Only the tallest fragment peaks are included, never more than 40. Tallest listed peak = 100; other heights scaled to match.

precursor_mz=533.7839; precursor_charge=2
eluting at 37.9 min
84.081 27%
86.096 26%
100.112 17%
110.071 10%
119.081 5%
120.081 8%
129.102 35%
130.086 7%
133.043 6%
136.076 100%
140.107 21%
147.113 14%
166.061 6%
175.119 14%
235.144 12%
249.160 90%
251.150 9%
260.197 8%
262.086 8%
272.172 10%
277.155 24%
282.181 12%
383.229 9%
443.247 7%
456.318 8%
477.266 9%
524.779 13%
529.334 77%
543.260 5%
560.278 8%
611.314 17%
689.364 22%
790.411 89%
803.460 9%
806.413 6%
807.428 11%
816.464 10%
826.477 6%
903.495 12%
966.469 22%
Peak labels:
84.081: K-NH3 immonium
86.096: L/I immonium
129.102: y1-H2O
130.086: y1-NH3
133.043: C(cam) immonium
136.076: Y immonium
147.113: y1
249.160: a2
262.086: internal TC(+57.02)
277.155: b2
282.181: internal PK(+56.03)
383.229: internal PK(+56.03)T
443.247: y7-H2O^2
524.779: precursor-H2O^2
529.334: y4
543.260: internal TC(+57.02)PK(+56.03)
689.364: y5
790.411: y6
903.495: y7
Proposed peptides: {"YLTC(+57.02)PK(+56.03)TK": "90%"}
Modifications: carbamidomethylation on C4 and propionylation on K6 | Precursor error: +0.4 ppm | Cleavages seen: 5 of 7 | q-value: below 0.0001 | From protein: Plectin (PLEC, Q15149)

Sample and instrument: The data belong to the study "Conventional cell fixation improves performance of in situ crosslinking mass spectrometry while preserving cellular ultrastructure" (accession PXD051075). Organisms in this study: Escherichia coli and Homo sapiens. Sample details: strain: A549; material: cells; treatment: 4% formaldehyde fixation; dose: 1 mM labeling reagent; time: 30 min labeling; medium: Ham's F-12K with 10% FBS. Digestion protease: trypsin. For these measurements the instrument was Orbitrap Eclipse and fragmentation was done by HCD.